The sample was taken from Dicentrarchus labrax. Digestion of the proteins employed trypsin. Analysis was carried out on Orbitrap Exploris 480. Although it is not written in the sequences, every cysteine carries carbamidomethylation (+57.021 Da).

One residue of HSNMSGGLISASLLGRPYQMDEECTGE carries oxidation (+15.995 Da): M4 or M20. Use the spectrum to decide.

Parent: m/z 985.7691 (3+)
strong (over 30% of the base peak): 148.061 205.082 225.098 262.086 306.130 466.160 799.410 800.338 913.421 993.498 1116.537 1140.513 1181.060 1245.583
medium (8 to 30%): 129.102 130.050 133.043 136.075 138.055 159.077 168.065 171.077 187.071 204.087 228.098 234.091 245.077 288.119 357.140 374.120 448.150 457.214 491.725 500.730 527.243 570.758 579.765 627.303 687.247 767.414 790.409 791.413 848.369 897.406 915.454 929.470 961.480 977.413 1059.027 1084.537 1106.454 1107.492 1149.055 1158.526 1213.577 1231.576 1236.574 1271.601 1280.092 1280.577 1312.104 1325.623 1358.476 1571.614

Agreement with b16²⁺ at 799.410, b8 at 800.338 and b19²⁺ at 993.498 is found for M4 but not for M20. Site assignment: M4 (HSNM[Oxidation]SGGLISASLLGRPYQMDEECTGE).

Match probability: 99%
Assigned peaks:
130.050: y1-H2O
133.043: immonium C(cam)
136.075: immonium Y
148.061: y1
159.077: SA internal
187.071: y2-H2O
205.082: y2
225.098: b2
234.091: NM[Oxidation]-CO internal
245.077: DE internal
262.086: NM[Oxidation] internal
288.119: y3-H2O
306.130: y3
374.120: DEE internal
448.150: y4-H2O
457.214: b9²⁺
466.160: y4
491.725: b10-H2O²⁺
500.730: b10²⁺
527.243: b11-H2O²⁺
570.758: b12-H2O²⁺
579.765: b12²⁺
627.303: b13-H2O²⁺
687.247: b7
790.409: b16-H2O²⁺
799.410: b16²⁺
800.338: b8
913.421: b9
929.470: b18²⁺
993.498: b19²⁺
1059.027: b20²⁺
1116.537: b21²⁺
1140.513: b12-H2O
1158.526: b12
1181.060: b22²⁺
1236.574: b23-H2O²⁺
1245.583: b23²⁺
1271.601: b13
1571.614: y13